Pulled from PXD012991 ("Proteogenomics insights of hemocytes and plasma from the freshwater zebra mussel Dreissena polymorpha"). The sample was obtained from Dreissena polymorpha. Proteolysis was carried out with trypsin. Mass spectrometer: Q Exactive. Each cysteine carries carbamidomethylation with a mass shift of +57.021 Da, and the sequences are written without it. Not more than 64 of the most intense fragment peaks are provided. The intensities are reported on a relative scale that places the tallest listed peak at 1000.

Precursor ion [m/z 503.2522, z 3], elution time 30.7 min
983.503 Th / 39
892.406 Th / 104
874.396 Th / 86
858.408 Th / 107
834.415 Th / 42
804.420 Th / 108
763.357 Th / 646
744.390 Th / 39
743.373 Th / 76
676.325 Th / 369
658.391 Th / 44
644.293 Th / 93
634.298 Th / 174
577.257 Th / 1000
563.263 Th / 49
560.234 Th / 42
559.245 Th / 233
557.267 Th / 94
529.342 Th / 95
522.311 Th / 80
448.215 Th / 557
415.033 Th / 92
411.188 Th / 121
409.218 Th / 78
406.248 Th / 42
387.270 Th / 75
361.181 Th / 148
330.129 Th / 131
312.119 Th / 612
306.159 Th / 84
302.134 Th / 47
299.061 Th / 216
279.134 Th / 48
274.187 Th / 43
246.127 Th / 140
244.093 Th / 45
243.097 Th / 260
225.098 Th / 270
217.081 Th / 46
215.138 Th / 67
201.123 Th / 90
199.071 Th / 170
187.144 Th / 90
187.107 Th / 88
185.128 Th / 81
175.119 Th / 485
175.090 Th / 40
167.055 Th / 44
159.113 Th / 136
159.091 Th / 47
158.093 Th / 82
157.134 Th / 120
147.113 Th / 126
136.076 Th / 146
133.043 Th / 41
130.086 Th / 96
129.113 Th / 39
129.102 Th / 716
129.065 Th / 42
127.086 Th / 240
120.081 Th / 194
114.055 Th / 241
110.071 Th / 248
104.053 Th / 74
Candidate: SHIAIQDVSHNMR
Estimated confidence: almost certain, 99%
Modified residues: none | Formula: C62H102N22O20S | Calculated monoisotopic mass: 1506.7361 Da | Precursor mass error: -0.9 ppm | Explained intensity: 17% | Bond coverage: 8 of 12 | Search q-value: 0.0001 | Order not shown by the fragments: S1-H2, I3-A4, Q6-D7, H10-N11
Annotated peaks: 104.05 [imm. M] | 110.07 [imm. H] | 129.11 [imm. R] | 158.09 [y1-NH3+] | 175.12 [y1+] | 225.10 [b2+] | 279.13 [y4++] | 306.16 [y2+] | 409.22 [b4+] | 522.31 [b5+] | 557.27 [y4+] | 644.29 [y5+] | 743.37 [y6+]